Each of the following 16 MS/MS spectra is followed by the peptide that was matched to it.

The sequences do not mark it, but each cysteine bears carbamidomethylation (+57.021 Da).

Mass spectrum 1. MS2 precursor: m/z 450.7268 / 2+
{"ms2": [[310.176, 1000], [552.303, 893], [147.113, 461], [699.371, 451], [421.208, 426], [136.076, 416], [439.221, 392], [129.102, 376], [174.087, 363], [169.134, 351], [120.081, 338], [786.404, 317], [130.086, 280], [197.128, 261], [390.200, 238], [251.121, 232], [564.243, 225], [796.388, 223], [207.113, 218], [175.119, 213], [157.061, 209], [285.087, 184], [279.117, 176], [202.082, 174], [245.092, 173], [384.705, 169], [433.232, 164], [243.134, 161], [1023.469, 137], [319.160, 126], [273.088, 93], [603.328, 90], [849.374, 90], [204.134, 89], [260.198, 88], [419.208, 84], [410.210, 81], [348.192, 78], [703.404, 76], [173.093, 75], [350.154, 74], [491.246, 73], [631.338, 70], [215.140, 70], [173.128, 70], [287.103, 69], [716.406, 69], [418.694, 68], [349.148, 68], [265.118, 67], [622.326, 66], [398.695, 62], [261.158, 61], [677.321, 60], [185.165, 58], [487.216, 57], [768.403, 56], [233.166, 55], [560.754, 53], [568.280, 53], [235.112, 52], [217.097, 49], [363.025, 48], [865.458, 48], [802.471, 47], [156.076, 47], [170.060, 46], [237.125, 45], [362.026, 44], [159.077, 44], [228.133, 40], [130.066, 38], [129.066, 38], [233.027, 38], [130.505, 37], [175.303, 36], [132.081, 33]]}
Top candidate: NSFLEYK
ID confidence: confident
Fragment annotation:
147.113 → y1
310.176 → y2
439.221 → y3
552.303 → y4
699.371 → y5
786.404 → y6
202.082 → b2
349.148 → b3
129.102 → y1-H2O
130.086 → y1-NH3
421.208 → y3-H2O
174.087 → a2
215.140 → LE-CO internal
233.166 → FL-CO internal
243.134 → LE internal
261.158 → FL internal
348.192 → SFL internal
390.200 → FLE internal
120.081 → immonium F
136.076 → immonium Y

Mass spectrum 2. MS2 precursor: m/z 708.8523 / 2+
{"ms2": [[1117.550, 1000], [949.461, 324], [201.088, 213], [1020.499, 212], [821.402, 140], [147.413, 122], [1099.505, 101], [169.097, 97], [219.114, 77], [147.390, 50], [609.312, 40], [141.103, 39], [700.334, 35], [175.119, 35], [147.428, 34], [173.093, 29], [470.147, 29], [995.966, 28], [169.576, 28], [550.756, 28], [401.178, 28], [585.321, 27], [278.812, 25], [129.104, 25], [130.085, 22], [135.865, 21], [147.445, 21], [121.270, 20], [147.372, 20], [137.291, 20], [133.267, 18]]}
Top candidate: AEVPAGASTESLER
ID confidence: probable
Fragment annotation:
175.119 → y1
821.402 → y7
949.461 → y9
1020.499 → y10
1117.550 → y11
201.088 → b2
173.093 → a2
700.334 → p-NH3++
141.103 → PA-CO internal
169.097 → PA internal

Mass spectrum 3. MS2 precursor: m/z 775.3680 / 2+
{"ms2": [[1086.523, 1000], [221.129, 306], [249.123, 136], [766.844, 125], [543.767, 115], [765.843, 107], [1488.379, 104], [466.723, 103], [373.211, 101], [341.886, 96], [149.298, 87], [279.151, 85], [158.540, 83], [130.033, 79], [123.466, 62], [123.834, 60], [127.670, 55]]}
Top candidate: TFNTPGPNAYNPEK
ID confidence: probable
Fragment annotation:
373.211 → y3
466.723 → y8++
1086.523 → y10
543.767 → y10++
249.123 → b2
221.129 → a2
766.844 → p-NH3++

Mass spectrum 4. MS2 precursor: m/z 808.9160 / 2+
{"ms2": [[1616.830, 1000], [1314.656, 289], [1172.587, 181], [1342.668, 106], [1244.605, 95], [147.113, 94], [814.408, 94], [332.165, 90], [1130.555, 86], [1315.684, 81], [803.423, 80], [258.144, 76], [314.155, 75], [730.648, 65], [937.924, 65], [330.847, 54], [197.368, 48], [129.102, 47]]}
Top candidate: LSMLMARPGGDNVQK
ID confidence: probable
Fragment annotation:
147.113 → y1
814.408 → y8
1172.587 → y11
332.165 → b3
803.423 → b7
1342.668 → b13
129.102 → y1-H2O
258.144 → y2-NH3
314.155 → b3-H2O
1616.830 → p

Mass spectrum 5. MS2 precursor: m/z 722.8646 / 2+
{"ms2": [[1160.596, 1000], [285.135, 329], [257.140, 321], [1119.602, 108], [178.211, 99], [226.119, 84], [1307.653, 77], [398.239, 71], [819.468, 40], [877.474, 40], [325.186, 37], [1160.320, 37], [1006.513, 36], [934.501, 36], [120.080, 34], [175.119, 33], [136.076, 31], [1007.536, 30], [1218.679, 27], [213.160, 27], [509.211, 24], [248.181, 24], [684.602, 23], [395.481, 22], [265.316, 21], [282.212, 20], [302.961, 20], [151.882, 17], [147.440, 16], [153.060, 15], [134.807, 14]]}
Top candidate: HFPEDAELLFAR
ID confidence: probable
Fragment annotation:
175.119 → y1
819.468 → y7
934.501 → y8
1160.596 → y10
1307.653 → y11
285.135 → b2
257.140 → a2
120.080 → immonium F

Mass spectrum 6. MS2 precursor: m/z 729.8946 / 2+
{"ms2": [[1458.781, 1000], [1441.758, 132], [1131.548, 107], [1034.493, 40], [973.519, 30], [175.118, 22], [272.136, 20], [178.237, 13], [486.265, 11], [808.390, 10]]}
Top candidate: RDTLPNQVVFNR
ID confidence: probable
Fragment annotation:
175.118 → y1
973.519 → y8
272.136 → b2
486.265 → b4
808.390 → b7-NH3
1458.781 → p

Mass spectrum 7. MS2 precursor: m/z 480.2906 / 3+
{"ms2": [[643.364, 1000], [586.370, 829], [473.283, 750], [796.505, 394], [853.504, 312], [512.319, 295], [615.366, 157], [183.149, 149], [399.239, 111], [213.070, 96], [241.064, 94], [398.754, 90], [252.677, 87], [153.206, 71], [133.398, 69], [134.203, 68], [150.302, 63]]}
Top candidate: RLELMPILGQLR
ID confidence: probable
Fragment annotation:
473.283 → y4
586.370 → y5
796.505 → y7
398.754 → y7++
399.239 → b3
512.319 → b4
643.364 → b5
853.504 → b7
615.366 → a5

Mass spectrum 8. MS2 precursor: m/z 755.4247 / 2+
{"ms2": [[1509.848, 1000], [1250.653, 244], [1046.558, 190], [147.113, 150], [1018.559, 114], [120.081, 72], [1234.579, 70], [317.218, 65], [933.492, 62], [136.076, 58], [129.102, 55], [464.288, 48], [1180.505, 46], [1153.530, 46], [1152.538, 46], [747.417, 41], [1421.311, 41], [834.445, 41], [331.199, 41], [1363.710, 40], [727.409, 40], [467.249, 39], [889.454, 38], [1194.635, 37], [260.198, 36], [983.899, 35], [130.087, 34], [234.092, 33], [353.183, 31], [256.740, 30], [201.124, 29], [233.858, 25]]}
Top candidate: RQEFGTITIFGLK
ID confidence: probable
Fragment annotation:
147.113 → y1
260.198 → y2
317.218 → y3
464.288 → y4
933.492 → b8
467.249 → b8++
1046.558 → b9
1250.653 → b11
129.102 → y1-H2O
130.087 → y1-NH3
331.199 → y6-NH3++
1509.848 → p
120.081 → immonium F

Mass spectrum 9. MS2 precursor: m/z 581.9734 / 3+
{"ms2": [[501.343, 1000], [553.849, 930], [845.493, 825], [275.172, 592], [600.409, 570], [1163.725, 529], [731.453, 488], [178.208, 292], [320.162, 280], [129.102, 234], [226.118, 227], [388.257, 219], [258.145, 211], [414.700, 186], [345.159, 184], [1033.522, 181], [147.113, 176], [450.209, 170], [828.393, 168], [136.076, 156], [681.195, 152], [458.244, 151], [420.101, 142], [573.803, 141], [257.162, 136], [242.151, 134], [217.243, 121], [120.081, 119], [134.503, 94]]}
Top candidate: NKVEENNANMVLIQK
ID confidence: confident
Fragment annotation:
147.113 → y1
275.172 → y2
388.257 → y3
501.343 → y4
600.409 → y5
731.453 → y6
845.493 → y7
828.393 → b7
414.700 → b7++
450.209 → b8++
129.102 → y1-H2O
257.162 → y2-H2O
258.145 → y2-NH3
226.118 → b2-NH3
242.151 → IQ internal
345.159 → NMV internal
458.244 → NMVL internal

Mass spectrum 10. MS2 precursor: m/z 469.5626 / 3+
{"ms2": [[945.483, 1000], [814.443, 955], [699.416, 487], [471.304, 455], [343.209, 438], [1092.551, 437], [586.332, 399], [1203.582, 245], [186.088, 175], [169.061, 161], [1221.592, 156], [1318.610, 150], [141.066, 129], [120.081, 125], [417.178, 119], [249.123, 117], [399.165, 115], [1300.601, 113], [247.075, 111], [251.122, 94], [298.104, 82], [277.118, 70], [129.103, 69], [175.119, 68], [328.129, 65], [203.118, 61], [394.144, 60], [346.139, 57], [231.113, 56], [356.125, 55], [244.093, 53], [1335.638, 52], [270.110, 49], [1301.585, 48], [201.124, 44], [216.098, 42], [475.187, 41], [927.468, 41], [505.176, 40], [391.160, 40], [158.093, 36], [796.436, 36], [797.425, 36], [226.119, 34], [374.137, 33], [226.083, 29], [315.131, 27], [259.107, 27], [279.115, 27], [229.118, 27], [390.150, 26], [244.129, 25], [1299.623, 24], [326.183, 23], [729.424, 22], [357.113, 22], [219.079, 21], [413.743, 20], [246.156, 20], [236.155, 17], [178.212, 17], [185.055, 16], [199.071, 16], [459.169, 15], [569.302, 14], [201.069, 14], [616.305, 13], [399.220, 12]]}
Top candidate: ANEFMDLDKPAR
ID confidence: confident
Fragment annotation:
175.119 → y1
246.156 → y2
343.209 → y3
471.304 → y4
236.155 → y4++
586.332 → y5
699.416 → y6
814.443 → y7
945.483 → y8
1092.551 → y9
1221.592 → y10
1335.638 → y11
186.088 → b2
315.131 → b3
326.183 → y3-NH3
569.302 → y5-NH3
796.436 → y7-H2O
927.468 → y8-H2O
1203.582 → y10-H2O
1318.610 → y11-NH3
169.061 → b2-NH3
298.104 → b3-NH3
158.093 → a2
201.124 → DL-CO internal
216.098 → NE-CO internal
219.079 → MD-CO internal
226.083 → NE-H2O internal
229.118 → DL internal
244.093 → NE internal
244.129 → DK internal
247.075 → MD internal
249.123 → EF-CO internal
251.122 → FM-CO internal
259.107 → EF-H2O internal
277.118 → EF internal
279.115 → FM internal
391.160 → NEF internal
394.144 → FMD internal
475.187 → MDLD internal
120.081 → immonium F

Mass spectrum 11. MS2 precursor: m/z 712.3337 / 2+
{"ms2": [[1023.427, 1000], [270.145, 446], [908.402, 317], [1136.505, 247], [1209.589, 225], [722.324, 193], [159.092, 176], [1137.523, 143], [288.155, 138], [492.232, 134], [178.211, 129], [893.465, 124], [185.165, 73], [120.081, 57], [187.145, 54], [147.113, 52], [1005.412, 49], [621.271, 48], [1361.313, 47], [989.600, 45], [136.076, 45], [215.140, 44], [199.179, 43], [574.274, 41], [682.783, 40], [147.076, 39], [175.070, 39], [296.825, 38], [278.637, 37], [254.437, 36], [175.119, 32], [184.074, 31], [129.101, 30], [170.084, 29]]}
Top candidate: SSLIDWTESEEK
ID confidence: confident
Fragment annotation:
147.113 → y1
492.232 → y4
621.271 → y5
722.324 → y6
908.402 → y7
1023.427 → y8
1136.505 → y9
175.070 → b2
288.155 → b3
129.101 → y1-H2O
1005.412 → y8-H2O
270.145 → b3-H2O
147.076 → a2
159.092 → immonium W

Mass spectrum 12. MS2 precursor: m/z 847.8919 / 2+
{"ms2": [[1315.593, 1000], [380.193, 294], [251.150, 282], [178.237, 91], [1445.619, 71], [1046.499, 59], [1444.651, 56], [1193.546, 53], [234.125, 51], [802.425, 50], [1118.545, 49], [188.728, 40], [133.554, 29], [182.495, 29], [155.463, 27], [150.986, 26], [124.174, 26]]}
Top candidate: LHEPGDEDQLWAER
ID confidence: probable
Fragment annotation:
802.425 → y6
1046.499 → y8
1315.593 → y11
1444.651 → y12
251.150 → b2
380.193 → b3

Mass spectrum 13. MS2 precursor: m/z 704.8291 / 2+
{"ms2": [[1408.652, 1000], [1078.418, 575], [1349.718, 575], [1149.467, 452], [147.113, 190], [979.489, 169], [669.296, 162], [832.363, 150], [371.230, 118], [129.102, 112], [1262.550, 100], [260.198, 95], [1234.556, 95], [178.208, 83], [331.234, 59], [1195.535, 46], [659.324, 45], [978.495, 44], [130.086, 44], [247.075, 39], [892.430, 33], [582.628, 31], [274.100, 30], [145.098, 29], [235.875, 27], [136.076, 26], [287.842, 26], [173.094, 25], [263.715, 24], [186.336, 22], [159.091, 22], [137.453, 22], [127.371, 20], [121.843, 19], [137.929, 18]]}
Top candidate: ARPNDDYMDALK
ID confidence: probable
Fragment annotation:
147.113 → y1
260.198 → y2
331.234 → y3
669.296 → b6
832.363 → b7
1149.467 → b10
1262.550 → b11
129.102 → y1-H2O
130.086 → y1-NH3
1234.556 → a11
1408.652 → p
247.075 → MD internal
136.076 → immonium Y

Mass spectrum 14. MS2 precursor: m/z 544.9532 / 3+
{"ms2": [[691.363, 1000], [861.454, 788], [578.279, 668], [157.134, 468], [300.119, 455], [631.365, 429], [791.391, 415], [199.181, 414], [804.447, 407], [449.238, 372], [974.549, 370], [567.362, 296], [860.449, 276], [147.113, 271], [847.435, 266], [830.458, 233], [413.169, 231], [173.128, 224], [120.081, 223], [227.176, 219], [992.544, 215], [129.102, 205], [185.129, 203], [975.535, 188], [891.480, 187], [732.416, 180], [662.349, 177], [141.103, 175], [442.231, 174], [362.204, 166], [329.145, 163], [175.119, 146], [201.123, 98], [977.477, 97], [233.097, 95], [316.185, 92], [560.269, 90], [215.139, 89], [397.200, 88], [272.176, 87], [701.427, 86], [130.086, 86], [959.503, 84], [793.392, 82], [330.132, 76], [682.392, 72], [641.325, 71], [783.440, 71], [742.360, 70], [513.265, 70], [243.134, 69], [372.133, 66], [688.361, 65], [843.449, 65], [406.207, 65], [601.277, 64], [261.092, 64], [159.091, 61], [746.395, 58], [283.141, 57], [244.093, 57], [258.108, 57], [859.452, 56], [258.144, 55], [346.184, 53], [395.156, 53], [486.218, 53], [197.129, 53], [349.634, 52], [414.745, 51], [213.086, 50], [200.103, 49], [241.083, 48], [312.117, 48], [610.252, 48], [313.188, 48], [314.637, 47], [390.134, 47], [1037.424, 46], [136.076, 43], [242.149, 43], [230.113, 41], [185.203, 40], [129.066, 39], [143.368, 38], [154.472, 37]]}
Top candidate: ALQEAQTSLLESSQK
ID confidence: confident
Fragment annotation:
147.113 → y1
362.204 → y3
449.238 → y4
578.279 → y5
691.363 → y6
346.184 → y6++
804.447 → y7
891.480 → y8
185.129 → b2
313.188 → b3
442.231 → b4
513.265 → b5
641.325 → b6
129.102 → y1-H2O
130.086 → y1-NH3
258.144 → y2-NH3
560.269 → y5-H2O
157.134 → a2
329.145 → QEA internal

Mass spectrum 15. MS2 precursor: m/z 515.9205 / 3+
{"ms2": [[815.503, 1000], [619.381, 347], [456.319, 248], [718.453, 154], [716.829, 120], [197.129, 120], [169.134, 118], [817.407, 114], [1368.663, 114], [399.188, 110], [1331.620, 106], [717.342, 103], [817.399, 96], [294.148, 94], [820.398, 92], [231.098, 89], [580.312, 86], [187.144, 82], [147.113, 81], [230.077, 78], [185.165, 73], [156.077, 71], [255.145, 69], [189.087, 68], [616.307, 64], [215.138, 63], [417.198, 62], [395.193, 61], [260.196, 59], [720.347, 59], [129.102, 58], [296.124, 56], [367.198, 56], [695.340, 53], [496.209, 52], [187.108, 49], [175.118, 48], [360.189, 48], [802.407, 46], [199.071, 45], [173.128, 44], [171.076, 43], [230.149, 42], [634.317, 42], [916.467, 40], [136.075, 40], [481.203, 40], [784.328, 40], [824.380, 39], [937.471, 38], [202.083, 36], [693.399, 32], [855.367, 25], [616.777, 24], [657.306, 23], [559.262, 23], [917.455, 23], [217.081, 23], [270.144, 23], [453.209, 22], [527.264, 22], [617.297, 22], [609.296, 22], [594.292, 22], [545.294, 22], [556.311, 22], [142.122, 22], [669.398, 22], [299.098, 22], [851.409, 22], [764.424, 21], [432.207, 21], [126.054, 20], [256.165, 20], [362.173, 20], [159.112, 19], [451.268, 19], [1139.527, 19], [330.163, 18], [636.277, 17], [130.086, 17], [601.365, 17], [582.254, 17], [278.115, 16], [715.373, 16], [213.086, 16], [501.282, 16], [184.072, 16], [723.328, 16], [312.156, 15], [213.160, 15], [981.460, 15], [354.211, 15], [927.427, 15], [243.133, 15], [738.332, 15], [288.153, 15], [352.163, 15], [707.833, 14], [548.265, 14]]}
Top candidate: LTVDHELELSDM[+15.9949]K
ID confidence: confident
Fragment annotation:
147.113 → y1
294.148 → y2
496.209 → y4
609.296 → y5
738.332 → y6
851.409 → y7
559.262 → y9++
616.777 → y10++
1331.620 → y11
716.829 → y12++
215.138 → b2
695.340 → b6
937.471 → b8
129.102 → y1-H2O
130.086 → y1-NH3
230.149 → y2-CH4SO
432.207 → y4-CH4SO
545.294 → y5-CH4SO
916.467 → y8-CH4SO
527.264 → y9-CH4SO++
657.306 → y11-H2O++
1368.663 → y12-CH4SO
707.833 → y12-H2O++
197.129 → b2-H2O
187.144 → a2

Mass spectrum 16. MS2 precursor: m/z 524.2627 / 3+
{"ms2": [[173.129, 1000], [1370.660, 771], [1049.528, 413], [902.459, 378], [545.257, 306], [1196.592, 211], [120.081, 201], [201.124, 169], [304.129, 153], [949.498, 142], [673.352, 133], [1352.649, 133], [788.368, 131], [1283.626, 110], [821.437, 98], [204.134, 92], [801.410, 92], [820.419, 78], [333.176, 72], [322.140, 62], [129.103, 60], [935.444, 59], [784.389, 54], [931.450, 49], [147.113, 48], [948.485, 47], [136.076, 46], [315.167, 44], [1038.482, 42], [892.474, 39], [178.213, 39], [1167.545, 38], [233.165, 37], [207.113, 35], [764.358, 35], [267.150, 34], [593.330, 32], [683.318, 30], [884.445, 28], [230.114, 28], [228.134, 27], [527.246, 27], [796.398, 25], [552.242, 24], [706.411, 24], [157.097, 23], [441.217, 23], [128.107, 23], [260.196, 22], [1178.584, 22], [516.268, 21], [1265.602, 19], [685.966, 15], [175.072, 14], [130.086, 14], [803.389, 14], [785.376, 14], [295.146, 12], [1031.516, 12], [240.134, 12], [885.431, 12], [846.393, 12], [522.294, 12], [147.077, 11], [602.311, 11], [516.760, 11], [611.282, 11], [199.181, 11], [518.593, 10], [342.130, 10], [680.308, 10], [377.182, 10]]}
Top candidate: SISSFFTQKPDEGK
ID confidence: confident
Fragment annotation:
147.113 → y1
204.134 → y2
333.176 → y3
545.257 → y5
673.352 → y6
801.410 → y7
902.459 → y8
1049.528 → y9
1196.592 → y10
1283.626 → y11
1370.660 → y12
201.124 → b2
129.103 → y1-H2O
130.086 → y1-NH3
315.167 → y3-H2O
527.246 → y5-H2O
784.389 → y7-NH3
884.445 → y8-H2O
885.431 → y8-NH3
1031.516 → y9-H2O
1178.584 → y10-H2O
1352.649 → y12-H2O
173.129 → a2
518.593 → p-NH3+++
147.077 → SS-CO internal
175.072 → SS internal
230.114 → TQ internal
267.150 → FF-CO internal
295.146 → FF internal
304.129 → SSF-H2O internal
322.140 → SSF internal
342.130 → PDE internal
377.182 → FTQ internal
120.081 → immonium F

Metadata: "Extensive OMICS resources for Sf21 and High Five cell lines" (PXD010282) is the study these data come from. Species in the dataset: Spodoptera frugiperda and Trichoplusia ni. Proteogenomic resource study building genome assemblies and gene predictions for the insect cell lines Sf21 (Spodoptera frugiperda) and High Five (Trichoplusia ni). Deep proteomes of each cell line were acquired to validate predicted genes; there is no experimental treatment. The peptides come from proteins digested with trypsin. Multiply charged fragments may be listed at their singly charged m/z, since the data were charge-deconvoluted.